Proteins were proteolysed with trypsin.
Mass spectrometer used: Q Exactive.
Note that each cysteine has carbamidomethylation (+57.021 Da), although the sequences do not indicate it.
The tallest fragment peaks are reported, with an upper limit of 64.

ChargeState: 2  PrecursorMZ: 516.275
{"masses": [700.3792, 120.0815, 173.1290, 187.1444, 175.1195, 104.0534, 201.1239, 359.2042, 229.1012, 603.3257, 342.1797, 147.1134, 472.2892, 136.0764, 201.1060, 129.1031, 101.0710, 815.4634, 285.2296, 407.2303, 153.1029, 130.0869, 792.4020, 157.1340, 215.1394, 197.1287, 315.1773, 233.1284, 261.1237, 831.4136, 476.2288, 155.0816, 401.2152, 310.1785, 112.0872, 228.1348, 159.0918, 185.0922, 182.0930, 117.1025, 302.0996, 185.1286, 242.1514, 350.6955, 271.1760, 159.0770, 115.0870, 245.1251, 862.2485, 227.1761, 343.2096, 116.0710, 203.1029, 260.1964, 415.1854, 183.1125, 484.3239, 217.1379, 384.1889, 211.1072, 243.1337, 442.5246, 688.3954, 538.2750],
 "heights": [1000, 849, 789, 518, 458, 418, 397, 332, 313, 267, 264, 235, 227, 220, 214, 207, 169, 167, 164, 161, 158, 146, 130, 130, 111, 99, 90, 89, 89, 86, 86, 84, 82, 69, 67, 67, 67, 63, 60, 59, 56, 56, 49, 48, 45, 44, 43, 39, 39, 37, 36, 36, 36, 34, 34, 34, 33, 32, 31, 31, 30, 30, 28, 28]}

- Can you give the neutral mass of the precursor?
  That works out to 1030.535 Da: (m/z − 1.00728) × 2.

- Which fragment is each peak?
  y(6)	700.3792
a(2)	173.1290
y(1)	175.1195
imm. M	104.0534
b(2)	201.1239
y(3)	359.2042
internal MP	229.1012
y(5)	603.3257
y(3)-NH3	342.1797
y(4)	472.2892
internal MP-CO	201.1060
imm. R-NH3	112.0872
y(4)-NH3^2	228.1348
internal PS	185.0922
y(6)^2	350.6955
y(2)-NH3	245.1251
b(2)-H2O	183.1125

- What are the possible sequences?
  SLMPMIPSR - 99%

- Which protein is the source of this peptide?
  Polyribonucleotide nucleotidyltransferase (pnp, A0AA87NT67, Treponema medium), residues 408 to 416.